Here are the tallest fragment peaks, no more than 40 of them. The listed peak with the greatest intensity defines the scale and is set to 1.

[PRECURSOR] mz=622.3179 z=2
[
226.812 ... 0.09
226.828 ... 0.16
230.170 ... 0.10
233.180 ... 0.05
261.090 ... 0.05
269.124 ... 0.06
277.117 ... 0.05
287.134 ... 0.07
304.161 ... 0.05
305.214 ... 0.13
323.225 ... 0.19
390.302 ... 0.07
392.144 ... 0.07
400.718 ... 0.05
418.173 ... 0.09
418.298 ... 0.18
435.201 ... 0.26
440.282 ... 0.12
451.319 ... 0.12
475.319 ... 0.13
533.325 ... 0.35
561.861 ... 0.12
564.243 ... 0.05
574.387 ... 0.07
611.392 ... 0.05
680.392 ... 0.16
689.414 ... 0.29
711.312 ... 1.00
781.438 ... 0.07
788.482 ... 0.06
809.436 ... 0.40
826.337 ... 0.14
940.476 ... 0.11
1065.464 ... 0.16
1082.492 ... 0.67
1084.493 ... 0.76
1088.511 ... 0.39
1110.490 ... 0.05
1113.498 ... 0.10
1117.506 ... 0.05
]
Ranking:
- (+304.21)-LDFEMER (high)
Modifications: a TMTpro tag on the N-terminus | Chemical formula: C48[13C]7H87N11[15N]2O17S | Monoisotopic mass: 1242.6239 Da | Precursor error: -2.1 ppm | Explained intensity: 46% | Bonds covered: 5 of 6 | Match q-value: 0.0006 | Source protein: diguanylate cyclase (pleD, Q6MQU2) | Observed mass: 1242.621 Da | Residues the ladder does not order: E6-R7
Annotation:
261.090,EM internal
277.117,FE internal
287.134,y2-17
304.161,y2
305.214,cleaved tag
390.302,a1
392.144,DFE internal
418.173,y3-17
418.298,b1
435.201,y3
533.325,b2
564.243,y4
680.392,b3
711.312,y5
781.438,a4
809.436,b4
826.337,y6
940.476,b5

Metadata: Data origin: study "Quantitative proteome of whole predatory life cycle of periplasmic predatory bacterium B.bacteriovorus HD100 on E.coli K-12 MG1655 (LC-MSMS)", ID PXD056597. The biological source of the sample is Bdellovibrio bacteriovorus HD100. Recorded for this sample: strain: HD100 and K-12 MG1655; material: cell pellet; genotype: wild type; medium: Ca/HEPES buffer. Proteins were digested with trypsin. These spectra were measured on Orbitrap Fusion Lumos.